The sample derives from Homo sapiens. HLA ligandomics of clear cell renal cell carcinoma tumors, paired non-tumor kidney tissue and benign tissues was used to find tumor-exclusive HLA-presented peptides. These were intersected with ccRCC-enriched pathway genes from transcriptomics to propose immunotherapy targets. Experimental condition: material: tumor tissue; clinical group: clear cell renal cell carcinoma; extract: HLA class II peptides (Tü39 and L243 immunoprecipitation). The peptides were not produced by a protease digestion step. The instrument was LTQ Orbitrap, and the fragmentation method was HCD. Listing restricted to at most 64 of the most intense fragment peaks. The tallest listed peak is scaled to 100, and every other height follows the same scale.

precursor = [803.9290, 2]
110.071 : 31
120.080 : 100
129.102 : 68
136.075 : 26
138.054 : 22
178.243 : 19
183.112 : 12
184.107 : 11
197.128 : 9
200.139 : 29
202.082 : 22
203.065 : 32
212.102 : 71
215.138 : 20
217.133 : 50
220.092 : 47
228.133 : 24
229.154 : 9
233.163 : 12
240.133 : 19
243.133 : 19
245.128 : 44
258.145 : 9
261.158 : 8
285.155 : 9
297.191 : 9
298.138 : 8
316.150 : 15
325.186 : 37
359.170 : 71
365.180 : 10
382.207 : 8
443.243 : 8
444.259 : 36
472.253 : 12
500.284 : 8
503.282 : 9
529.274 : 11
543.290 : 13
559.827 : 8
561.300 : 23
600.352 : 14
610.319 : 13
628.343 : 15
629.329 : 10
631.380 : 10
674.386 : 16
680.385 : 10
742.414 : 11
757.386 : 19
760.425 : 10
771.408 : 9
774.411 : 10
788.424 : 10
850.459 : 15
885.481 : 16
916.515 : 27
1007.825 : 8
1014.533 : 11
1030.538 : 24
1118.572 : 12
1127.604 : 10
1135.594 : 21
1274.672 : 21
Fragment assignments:
220.092  y2 +NS
850.459  y7
1135.594  y10 +GVE
245.128  b2 +FP
359.170  b3 +N
472.253  b4 +I
529.274  b5 +G
628.343  b6 +V
757.386  b7 +E
885.481  b8 +K
443.243  b8 2+
1274.672  b11 +FLE
202.082  y2-H2O
203.065  y2-NH3
316.150  y3-NH3
1118.572  y10-NH3
1014.533  b9-H2O
629.329  b11-NH3 2+
217.133  a2
444.259  a4
600.352  a6
184.107  internal-PN-CO
200.139  internal-NI-CO
212.102  internal-PN
215.138  internal-LE-CO
228.133  internal-NI
233.163  internal-FL-CO
240.133  internal-EK-H2O
243.133  internal-LE
258.145  internal-EK
261.158  internal-FL
285.155  internal-NIG
325.186  internal-PNI
382.207  internal-PNIG
503.282  internal-FLEL
610.319  internal-PNIGVE
120.080  imm F
First choice: FPNIGVEKFLELNS - 0.98
PTMs: none | Formula: C75H115N17O22 | Mass error: +2.0 ppm | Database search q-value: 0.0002 | Species: Homo sapiens | Observed mass: 1605.843 Da | Stretches of unproven order: F1-P2, F9-E11, N13-S14